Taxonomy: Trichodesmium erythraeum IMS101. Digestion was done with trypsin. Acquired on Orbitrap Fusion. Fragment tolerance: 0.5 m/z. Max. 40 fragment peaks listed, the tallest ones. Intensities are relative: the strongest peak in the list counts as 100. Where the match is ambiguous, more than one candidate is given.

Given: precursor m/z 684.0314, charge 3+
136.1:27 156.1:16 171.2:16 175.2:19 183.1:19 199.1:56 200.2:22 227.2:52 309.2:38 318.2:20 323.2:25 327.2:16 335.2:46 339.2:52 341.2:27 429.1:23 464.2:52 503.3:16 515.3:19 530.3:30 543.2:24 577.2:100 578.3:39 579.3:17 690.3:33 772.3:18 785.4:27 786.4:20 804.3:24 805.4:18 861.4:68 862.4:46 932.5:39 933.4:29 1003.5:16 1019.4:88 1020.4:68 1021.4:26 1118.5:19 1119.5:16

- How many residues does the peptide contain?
  Number of residues: 18.

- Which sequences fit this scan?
  IIYPLQGFVSAGNLLEC[+57.0215]R (near certain, 99%)

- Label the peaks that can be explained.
  136.1  immonium Y
175.2  y1
199.1  a2
227.2  b2
318.2  y2-NH3
335.2  y2
464.2  y3
577.2  y4
578.3  y4 iso1
690.3  y5
785.4  b7
804.3  y6
861.4  y7
862.4  y7 iso1
932.5  y8 or b8
1019.4  y9
1020.4  y9 iso1
1118.5  y10 or b10

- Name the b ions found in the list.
  b2 and b7.

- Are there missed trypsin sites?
  Zero.

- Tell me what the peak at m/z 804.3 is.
  The peak at m/z 804.3 is y6: the last 6 residues (NLLECR), charge 1+.

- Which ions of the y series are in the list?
  y1, y2, y3, y4, y5, y6, y7 and y9.